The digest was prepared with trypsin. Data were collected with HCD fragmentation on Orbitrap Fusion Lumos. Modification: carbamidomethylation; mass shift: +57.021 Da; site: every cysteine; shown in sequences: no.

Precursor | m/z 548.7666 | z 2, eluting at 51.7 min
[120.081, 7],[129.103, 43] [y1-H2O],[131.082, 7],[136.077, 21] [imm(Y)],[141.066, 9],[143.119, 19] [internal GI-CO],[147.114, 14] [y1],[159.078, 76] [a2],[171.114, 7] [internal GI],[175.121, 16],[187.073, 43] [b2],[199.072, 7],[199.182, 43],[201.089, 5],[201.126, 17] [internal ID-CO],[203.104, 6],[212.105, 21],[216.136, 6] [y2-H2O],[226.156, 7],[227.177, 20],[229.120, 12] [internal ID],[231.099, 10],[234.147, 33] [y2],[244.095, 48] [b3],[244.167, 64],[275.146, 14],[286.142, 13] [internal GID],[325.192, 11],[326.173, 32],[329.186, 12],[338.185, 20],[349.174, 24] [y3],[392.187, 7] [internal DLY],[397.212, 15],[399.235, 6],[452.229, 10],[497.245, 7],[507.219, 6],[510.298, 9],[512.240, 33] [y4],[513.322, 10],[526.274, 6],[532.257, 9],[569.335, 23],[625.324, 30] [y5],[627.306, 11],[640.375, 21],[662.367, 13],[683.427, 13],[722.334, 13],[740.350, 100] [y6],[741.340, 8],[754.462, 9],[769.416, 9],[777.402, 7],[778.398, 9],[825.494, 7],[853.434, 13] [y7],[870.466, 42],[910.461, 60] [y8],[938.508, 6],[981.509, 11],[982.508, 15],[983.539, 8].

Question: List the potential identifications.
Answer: DAGIDLYDSK
ID confidence: very high, 99%

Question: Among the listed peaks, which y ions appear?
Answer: y1, y2, y3, y4, y5, y6, y7 and y8.

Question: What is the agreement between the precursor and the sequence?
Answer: Error +9.3 ppm vs. calculated m/z 548.7615.

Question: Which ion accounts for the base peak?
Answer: The peak at m/z 740.350 comes from y6, that is, the last 6 residues (DLYDSK), charge 1+.